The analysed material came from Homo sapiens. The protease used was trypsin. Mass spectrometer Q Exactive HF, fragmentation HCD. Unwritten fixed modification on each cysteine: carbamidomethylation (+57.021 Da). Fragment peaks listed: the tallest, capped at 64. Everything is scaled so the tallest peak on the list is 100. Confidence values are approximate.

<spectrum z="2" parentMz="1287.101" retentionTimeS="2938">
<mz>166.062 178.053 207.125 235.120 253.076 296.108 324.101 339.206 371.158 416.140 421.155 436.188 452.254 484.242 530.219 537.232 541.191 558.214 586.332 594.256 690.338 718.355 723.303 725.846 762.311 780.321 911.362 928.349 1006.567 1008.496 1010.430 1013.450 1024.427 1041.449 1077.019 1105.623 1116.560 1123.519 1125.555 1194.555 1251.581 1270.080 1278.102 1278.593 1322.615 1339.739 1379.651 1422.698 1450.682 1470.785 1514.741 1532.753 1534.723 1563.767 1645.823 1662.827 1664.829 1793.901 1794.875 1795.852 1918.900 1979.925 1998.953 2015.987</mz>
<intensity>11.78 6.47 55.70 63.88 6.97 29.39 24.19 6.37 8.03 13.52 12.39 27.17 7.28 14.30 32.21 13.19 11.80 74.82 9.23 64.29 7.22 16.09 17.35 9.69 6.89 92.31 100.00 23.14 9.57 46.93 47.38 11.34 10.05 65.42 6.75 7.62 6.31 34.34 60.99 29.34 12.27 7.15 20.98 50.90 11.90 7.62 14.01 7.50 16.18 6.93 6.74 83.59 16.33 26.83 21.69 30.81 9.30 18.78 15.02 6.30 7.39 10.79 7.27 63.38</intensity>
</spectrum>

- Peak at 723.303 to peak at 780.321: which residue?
  It works out to 57.018, which fits glycine (G) (residue mass 57.021).

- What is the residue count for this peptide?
  Peptide length = 23 residues.

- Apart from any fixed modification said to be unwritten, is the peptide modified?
  The answer is no.

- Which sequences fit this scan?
  CYPHPGSELPLQALVMGEGTCEK
Posterior probability: 99%
Alternative assignments: nothing close

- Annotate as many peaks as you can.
  911.362,y8
780.321,y7
1532.753,y14
558.214,b4
1041.449,b9
594.256,y5
235.120,int. PH
2015.987,y19
1125.555,y21++
207.125,int. PH-CO
1278.593,precursor-NH3++
1010.430,y9
1008.496,y19++
1123.519,y10
530.219,a4
1662.827,b15
296.108,a2
1194.555,y11
436.188,y3
1563.767,b14
324.101,b2
928.349,b8
1645.823,y15
1278.102,precursor-H2O++
1793.901,b16
723.303,y6
1450.682,b13
718.355,y13++
484.242,int. PGSEL
1379.651,b12
537.232,y4
421.155,b3
1251.581,b11
1322.615,y12
1013.450,a9
1979.925,b18
725.846,b13++
371.158,int. PGSE
1918.900,y18
1998.953,y19-NH3
690.338,b12++
762.311,y7-H2O
1077.019,y20++
1514.741,y14-H2O
339.206,int. PLQ
1116.560,y21-H2O++

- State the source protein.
  Insulin-like growth factor-binding protein 2 (IGFBP2, P18065), residues 111 to 133.

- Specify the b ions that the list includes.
  b2, b3, b4, b8, b9, b11, b12, b13, b14, b15, b16 and b18.

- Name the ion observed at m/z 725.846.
  The peak at m/z 725.846 is b13++: the first 13 residues (CYPHPGSELPLQA), charge 2+.